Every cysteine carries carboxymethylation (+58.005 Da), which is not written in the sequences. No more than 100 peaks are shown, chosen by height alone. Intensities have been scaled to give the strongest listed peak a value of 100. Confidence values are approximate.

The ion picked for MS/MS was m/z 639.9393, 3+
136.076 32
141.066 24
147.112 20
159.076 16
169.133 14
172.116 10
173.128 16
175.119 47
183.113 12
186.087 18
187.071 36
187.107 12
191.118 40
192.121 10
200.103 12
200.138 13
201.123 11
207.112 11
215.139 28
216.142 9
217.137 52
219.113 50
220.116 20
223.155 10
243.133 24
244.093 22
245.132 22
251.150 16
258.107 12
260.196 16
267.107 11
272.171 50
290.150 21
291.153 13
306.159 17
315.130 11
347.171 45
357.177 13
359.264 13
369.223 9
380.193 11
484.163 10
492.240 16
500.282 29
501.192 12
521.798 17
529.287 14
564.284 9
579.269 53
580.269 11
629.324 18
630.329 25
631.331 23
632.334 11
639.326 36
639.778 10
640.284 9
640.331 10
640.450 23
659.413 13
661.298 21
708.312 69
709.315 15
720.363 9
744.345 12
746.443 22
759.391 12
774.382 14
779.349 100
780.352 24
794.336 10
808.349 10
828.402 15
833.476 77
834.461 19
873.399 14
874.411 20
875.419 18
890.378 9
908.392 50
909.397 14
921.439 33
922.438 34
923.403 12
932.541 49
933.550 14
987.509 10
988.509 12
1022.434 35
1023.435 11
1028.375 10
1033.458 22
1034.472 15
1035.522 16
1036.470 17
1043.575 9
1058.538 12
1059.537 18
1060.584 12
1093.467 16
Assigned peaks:
| m/z | ion |
|---|---|
| 175.119 | y1+ +R |
| 564.284 | y4+ +EIM[+15.9949] |
| 347.171 | y5++ +E |
| 808.349 | y6+ +D |
| 267.107 | b2+ +EH |
| 380.193 | b3+ +L |
| 500.282 | y4-CH4SO+ |
| 629.324 | y5-CH4SO+ |
| 873.399 | y7-CH4SO+ |
Candidate sequences:
* EHLLDDEEEDEEIM[+15.9949]R (90%)
Modified residues: oxidation on M14
Chemical formula: C77H120N20O35S
Precursor error: +0.8 ppm
Organism: Callithrix jacchus
Neutral mass: 1916.796 Da

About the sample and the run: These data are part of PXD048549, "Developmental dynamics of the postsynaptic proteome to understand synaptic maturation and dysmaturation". Species listed for the study: Callithrix jacchus and Mus musculus. Recorded for this sample: health: normal; time: adult; extract: postsynaptic density fraction. For digestion, trypsin was used. Fragmentation was carried out by HCD, with Q Exactive HF-X as the instrument.